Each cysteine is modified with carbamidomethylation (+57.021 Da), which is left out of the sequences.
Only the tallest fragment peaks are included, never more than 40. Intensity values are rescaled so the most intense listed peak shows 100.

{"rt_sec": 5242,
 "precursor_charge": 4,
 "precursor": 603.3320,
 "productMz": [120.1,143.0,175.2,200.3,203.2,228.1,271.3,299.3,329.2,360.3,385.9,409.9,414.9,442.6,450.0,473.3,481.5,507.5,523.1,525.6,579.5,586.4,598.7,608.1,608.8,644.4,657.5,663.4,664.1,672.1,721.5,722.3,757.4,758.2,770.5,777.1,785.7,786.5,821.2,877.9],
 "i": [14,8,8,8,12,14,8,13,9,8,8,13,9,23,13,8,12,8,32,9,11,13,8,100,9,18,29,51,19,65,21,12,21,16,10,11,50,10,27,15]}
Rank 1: MVNQIAIAGAVQGLSEAIHFGKR
ID confidence: 99%
PTMs: none; Calculated mass: 2409.2951 Da; Precursor error: +1.6 ppm; Explained intensity: 65%; Observed mass: 2409.299 Da; Order not fixed by the main ion series: M1-Q4, G9-A10, G13-L14, S15-E16, A17-I18, G21-K22
Labelled peaks:
120.1: imm. F
175.2: y1
203.2: a2
360.3: y3
414.9: y7++
473.3: b4
481.5: y13+++
507.5: y4
523.1: y9++
579.5: y10++ or y17-H2O+++
586.4: b5
608.1: y11++
644.4: y5
657.5: b6
672.1: y12++
721.5: y13++
757.4: y6 or y14++
770.5: b7
785.7: y15++
821.2: y16++
877.9: y17++

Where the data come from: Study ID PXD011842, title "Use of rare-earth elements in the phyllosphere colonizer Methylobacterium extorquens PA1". Biological source: Methylorubrum extorquens PA1. Sample conditions: strain: PA1; material: bacterial cells. Proteolytic enzyme: trypsin. Mass spectrometer Orbitrap Fusion, fragmentation HCD. Fragment tolerance: 0.5 m/z.